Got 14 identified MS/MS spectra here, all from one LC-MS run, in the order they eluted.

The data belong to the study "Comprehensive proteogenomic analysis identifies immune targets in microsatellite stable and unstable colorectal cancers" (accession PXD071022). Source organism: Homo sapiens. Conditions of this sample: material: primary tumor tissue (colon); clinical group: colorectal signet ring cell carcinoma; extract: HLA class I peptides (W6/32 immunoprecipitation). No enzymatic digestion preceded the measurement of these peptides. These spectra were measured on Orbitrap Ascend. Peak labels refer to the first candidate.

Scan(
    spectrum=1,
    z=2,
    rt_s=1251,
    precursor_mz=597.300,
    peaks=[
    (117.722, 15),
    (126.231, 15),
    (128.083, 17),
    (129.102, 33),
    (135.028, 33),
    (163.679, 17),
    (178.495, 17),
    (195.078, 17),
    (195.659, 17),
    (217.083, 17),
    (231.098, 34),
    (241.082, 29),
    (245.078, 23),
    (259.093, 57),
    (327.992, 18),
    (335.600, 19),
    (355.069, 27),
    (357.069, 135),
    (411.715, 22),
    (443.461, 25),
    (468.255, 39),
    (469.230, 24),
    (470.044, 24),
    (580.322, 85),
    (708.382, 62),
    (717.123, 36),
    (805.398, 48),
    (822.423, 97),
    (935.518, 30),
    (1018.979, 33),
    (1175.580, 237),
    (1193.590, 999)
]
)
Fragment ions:
* 231.098 = a2
* 241.082 = b2-H2O
* 259.093 = b2
* 411.715 = y7++
* 468.255 = y8++
* 580.322 = y5
* 708.382 = y6
* 805.398 = y7-NH3
* 822.423 = y7
* 1193.590 = precursor
Top candidate: EEINQGGRKY - 90%
Observed mass: 1192.585 Da

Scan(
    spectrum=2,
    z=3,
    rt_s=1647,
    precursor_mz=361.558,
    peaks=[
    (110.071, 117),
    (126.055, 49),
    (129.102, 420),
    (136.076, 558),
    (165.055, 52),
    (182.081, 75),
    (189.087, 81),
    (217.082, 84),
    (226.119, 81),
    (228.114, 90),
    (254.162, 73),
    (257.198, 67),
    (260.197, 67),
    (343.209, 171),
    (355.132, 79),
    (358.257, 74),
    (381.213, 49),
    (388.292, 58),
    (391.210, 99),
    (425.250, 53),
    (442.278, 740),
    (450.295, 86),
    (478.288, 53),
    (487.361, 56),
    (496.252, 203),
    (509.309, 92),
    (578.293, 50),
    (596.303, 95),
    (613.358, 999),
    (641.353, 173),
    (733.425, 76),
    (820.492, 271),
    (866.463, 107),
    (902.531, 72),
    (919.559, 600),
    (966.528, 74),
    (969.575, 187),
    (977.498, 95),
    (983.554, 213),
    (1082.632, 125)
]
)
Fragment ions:
* 260.197 = y2
* 442.278 = y8++
* 487.361 = y4
* 578.293 = b6-H2O
* 596.303 = b6
Top candidate: QAPEGLKVKL - 90%
Observed mass: 1081.652 Da

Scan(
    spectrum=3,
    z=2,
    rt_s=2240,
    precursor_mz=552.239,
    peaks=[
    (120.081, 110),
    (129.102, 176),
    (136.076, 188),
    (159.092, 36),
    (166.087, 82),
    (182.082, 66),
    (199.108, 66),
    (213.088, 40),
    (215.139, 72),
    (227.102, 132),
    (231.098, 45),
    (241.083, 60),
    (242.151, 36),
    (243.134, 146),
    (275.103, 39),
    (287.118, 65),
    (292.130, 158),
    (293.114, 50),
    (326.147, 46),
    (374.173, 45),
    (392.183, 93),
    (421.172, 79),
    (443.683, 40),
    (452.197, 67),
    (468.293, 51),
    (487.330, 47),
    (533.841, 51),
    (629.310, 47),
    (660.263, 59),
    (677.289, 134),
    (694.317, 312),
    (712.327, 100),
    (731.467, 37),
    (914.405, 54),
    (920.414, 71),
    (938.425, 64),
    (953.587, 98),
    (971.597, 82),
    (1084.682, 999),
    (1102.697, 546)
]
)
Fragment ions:
* 231.098 = a2
* 241.083 = b2-H2O
* 287.118 = y2
* 629.310 = y5
Top candidate: EETDTIQHM - 90%
Observed mass: 1102.463 Da

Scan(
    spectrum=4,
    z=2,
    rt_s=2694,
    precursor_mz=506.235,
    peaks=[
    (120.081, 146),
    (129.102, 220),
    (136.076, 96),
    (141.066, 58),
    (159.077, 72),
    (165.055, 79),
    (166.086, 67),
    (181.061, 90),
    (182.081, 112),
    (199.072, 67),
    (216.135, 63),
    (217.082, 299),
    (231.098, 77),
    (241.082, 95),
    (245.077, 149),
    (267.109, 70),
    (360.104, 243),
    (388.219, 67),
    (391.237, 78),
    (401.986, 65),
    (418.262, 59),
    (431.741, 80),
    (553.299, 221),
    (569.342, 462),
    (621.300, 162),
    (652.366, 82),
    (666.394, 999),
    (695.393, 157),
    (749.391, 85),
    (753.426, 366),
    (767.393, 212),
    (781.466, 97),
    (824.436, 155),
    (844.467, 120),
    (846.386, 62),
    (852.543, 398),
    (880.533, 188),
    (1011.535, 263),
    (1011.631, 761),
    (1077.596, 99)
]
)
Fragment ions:
* 120.081 = imm F
* 166.086 = y1
* 217.082 = a2
* 245.077 = b2
* 360.104 = b3
* 388.219 = int TSKA
* 553.299 = y5
* 652.366 = y6
* 749.391 = y7-H2O
* 767.393 = y7
* 846.386 = b8
Top candidate: DEDVTSKAF - 99%
Observed mass: 1010.455 Da

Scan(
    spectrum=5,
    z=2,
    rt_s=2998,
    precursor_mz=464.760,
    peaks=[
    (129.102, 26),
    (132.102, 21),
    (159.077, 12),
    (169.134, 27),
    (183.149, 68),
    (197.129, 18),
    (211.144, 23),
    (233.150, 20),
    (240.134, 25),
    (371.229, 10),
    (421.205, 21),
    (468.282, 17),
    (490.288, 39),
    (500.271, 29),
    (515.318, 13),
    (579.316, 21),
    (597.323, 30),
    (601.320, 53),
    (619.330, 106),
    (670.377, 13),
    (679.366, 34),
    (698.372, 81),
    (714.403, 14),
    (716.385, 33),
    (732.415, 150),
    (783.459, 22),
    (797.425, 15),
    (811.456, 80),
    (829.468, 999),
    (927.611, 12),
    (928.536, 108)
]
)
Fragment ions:
* 132.102 = y1
* 371.229 = y4
* 500.271 = y5
* 601.320 = y6
Top candidate: GAAKTEPAAL - 90%
Observed mass: 927.505 Da

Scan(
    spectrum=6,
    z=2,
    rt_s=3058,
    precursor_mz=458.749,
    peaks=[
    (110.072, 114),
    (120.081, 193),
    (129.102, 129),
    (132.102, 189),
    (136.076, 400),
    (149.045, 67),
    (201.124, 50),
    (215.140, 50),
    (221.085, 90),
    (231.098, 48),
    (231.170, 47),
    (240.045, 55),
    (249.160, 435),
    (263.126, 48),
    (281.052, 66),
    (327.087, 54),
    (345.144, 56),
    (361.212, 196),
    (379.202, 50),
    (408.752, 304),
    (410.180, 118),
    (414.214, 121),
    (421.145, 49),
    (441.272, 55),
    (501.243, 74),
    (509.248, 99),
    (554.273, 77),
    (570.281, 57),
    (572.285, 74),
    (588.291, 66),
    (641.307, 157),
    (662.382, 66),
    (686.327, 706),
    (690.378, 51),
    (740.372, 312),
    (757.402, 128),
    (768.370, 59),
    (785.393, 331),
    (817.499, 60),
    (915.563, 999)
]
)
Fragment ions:
* 110.072 = imm H
* 132.102 = y1
* 136.076 = imm Y
* 231.170 = y2
* 249.160 = a2
* 410.180 = int HSAN
* 414.214 = b3
* 501.243 = b4
* 554.273 = b5-H2O
* 572.285 = b5
* 686.327 = b6
* 757.402 = a7
* 768.370 = b7-NH3
* 785.393 = b7
Top candidate: YIHSANVL - 99%
Observed mass: 915.483 Da

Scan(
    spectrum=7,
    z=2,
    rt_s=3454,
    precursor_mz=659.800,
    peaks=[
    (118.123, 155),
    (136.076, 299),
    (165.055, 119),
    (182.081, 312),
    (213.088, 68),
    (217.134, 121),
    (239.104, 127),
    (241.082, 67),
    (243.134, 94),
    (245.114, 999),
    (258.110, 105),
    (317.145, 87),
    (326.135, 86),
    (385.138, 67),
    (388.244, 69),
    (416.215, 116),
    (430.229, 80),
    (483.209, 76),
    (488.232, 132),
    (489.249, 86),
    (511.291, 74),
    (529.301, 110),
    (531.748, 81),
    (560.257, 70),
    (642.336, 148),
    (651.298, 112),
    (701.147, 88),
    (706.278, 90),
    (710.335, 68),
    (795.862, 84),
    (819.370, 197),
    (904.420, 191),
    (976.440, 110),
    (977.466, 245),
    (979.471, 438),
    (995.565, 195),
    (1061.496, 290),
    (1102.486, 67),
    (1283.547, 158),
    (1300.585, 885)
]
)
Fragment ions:
* 136.076 = imm Y
* 182.081 = y1
* 239.104 = y2
* 241.082 = b2-NH3
* 258.110 = b2
* 326.135 = y3
* 483.209 = b4-NH3
* 488.232 = b9-H2O++
* 531.748 = b10-H2O++
* 560.257 = b11-H2O++
* 651.298 = precursor-NH3++
* 706.278 = y7
* 710.335 = b6-H2O
* 819.370 = y8
* 904.420 = b8-H2O
* 976.440 = b9-NH3
* 1061.496 = y10
Top candidate: QELELDHGASGY - 99%
Observed mass: 1317.585 Da

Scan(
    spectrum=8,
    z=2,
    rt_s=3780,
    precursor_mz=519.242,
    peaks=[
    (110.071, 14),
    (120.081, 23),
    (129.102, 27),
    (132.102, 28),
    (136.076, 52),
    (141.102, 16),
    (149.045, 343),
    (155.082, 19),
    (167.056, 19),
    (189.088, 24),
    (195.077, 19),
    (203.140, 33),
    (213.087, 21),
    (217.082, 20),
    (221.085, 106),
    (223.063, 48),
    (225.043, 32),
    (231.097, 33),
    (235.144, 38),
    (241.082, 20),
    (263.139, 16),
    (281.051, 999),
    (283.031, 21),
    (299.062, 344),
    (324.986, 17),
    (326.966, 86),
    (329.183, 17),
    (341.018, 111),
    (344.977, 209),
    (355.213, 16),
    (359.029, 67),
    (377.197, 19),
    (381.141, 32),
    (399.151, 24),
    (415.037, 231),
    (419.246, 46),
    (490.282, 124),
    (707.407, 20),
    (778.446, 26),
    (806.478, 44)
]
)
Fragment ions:
* 132.102 = y1
* 231.097 = a2
* 241.082 = b2-H2O
* 399.151 = b4-H2O
* 419.246 = y3
* 490.282 = y4
Top candidate: EETGMAMRI - 90%
Observed mass: 1036.469 Da

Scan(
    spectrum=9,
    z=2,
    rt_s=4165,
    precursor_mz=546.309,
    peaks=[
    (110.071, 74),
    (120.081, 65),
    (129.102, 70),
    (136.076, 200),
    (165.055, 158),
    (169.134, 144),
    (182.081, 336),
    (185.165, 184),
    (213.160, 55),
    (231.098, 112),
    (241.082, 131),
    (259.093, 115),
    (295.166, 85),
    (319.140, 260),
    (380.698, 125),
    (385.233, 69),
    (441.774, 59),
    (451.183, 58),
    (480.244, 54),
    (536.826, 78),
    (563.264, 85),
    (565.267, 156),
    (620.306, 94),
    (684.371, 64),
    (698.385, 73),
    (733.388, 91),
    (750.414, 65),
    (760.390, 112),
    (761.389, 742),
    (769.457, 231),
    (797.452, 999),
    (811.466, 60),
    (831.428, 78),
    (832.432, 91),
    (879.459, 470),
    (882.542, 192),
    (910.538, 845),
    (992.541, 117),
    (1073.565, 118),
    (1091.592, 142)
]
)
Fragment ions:
* 136.076 = imm Y
* 182.081 = y1
* 185.165 = a2
* 213.160 = b2
* 295.166 = y2
* 684.371 = b6
* 733.388 = y6-NH3
* 750.414 = y6
* 769.457 = a7
* 797.452 = b7
* 879.459 = y7
* 882.542 = a8
* 910.538 = b8
* 992.541 = y8
Top candidate: VIEREGLLY - 99%
Observed mass: 1090.603 Da

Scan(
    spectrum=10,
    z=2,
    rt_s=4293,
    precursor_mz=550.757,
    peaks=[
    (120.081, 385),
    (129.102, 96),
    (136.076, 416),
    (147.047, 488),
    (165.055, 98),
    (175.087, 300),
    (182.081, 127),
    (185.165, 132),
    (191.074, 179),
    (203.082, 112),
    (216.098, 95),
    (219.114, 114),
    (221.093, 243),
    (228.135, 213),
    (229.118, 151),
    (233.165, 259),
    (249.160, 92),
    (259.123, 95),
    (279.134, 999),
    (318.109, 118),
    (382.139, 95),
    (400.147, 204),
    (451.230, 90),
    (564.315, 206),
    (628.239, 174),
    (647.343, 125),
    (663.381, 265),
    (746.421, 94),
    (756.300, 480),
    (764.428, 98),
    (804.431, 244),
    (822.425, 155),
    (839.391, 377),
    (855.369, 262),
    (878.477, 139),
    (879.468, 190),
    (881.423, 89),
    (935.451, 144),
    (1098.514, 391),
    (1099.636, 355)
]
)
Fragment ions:
* 228.135 = y2-H2O
* 229.118 = y2-NH3
* 382.139 = b3-H2O
* 400.147 = b3
* 628.239 = b5
* 756.300 = b6
* 855.369 = b7
Top candidate: HMMPMQVQV - 99%
Observed mass: 1099.499 Da

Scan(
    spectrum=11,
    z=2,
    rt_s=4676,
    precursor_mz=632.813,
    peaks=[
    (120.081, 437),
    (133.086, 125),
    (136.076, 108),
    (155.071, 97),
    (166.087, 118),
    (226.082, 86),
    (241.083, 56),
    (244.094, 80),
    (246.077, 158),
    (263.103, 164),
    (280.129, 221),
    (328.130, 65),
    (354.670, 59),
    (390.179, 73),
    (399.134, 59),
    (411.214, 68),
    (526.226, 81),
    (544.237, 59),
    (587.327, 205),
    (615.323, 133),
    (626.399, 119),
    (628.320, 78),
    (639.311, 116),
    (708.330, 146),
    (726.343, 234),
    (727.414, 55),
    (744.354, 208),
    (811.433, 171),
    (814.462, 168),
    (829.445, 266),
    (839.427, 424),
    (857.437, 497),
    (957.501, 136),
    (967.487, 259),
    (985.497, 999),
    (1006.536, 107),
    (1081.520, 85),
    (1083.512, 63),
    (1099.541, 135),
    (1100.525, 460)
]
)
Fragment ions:
* 120.081 = imm F
* 166.087 = y1
* 241.083 = b2-H2O
* 263.103 = y2-NH3
* 280.129 = y2
* 390.179 = y3-H2O
* 526.226 = b4-H2O
* 544.237 = b4
* 639.311 = b5-H2O
* 726.343 = b6-H2O
* 744.354 = b6
* 829.445 = a7
* 839.427 = b7-H2O
* 857.437 = b7
* 957.501 = a8
* 967.487 = b8-H2O
* 985.497 = b8
* 1006.536 = y8
* 1081.520 = b9-H2O
* 1099.541 = b9
Top candidate: EEERLSIQNF - 99%
Observed mass: 1263.611 Da

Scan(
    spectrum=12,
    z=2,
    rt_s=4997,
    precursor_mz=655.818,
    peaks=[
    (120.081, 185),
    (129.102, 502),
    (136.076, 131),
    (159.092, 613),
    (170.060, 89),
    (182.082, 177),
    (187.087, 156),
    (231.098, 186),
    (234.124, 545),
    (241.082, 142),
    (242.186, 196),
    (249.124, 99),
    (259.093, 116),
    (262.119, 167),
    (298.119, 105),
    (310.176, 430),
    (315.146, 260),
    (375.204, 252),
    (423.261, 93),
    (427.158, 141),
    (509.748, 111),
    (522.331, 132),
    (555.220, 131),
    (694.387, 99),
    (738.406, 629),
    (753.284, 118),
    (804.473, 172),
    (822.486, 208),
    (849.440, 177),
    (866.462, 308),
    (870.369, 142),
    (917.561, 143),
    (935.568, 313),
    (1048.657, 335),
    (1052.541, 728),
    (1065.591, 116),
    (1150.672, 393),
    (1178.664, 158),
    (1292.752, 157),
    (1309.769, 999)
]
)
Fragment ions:
* 136.076 = imm Y
* 159.092 = imm W
* 182.082 = y1
* 231.098 = a2
* 241.082 = b2-H2O
* 242.186 = int LK
* 259.093 = b2
* 310.176 = y2
* 315.146 = int WQ
* 423.261 = y3
* 427.158 = b3-H2O
* 522.331 = y4
* 555.220 = b4-H2O
* 738.406 = y6
* 849.440 = y7-NH3
* 866.462 = y7
* 870.369 = b7-H2O
* 1052.541 = y8
Top candidate: EEWQSEVLKY - 99%
Observed mass: 1309.621 Da
Apparently also in the isolation window: NFILKHTGPGIL (2+), giving b2 262.119, b3 375.204, y7 694.387, y8 822.486, y9 935.568, y10 1048.657, b10 1065.591, b11 1178.664

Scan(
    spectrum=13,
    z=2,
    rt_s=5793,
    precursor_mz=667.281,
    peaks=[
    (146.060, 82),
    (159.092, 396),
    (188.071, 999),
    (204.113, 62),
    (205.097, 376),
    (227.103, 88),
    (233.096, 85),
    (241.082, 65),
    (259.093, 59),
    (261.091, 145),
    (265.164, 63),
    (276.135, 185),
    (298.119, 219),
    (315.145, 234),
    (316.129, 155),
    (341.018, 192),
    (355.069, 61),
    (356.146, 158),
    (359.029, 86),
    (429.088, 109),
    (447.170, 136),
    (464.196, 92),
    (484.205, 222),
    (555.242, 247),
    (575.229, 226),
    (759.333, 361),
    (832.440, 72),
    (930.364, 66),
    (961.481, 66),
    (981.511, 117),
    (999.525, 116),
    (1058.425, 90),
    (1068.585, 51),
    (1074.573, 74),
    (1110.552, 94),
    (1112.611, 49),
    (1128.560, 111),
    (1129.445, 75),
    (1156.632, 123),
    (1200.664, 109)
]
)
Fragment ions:
* 159.092 = imm W
* 205.097 = y1
* 233.096 = a2
* 261.091 = b2
* 276.135 = y2
* 356.146 = int PEE
* 447.170 = b3
* 484.205 = int QPEE
* 555.242 = int PEEQA
* 575.229 = b4
* 759.333 = y6
* 930.364 = b7
* 1058.425 = b8
Top candidate: MEWQPEEQAW - 99%
Observed mass: 1332.547 Da

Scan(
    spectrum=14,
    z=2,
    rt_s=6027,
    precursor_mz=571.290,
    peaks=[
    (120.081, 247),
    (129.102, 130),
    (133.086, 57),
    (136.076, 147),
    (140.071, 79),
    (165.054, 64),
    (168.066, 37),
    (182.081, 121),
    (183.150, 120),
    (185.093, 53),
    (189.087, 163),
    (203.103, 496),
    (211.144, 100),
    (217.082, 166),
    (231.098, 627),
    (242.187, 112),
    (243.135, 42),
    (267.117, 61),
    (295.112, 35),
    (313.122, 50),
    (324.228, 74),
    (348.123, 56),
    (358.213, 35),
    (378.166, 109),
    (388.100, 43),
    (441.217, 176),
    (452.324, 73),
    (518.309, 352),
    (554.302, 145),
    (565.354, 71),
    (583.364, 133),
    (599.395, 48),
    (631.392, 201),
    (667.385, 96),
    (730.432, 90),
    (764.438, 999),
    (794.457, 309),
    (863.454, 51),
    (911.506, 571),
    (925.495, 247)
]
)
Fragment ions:
* 120.081 = imm F
* 136.076 = imm Y
* 189.087 = a2
* 217.082 = b2
* 348.123 = b3
* 518.309 = y4
* 631.392 = y5
* 794.457 = y6
* 925.495 = y7
Top candidate: SEMYLPVRF - 99%
Observed mass: 1140.565 Da
Apparently also in the isolation window: TEFPIIKMY (2+), giving y1 182.081, b2 231.098, y2 313.122, b3 378.166, y3 441.217, y4 554.302, y5 667.385, y6 764.438, y7 911.506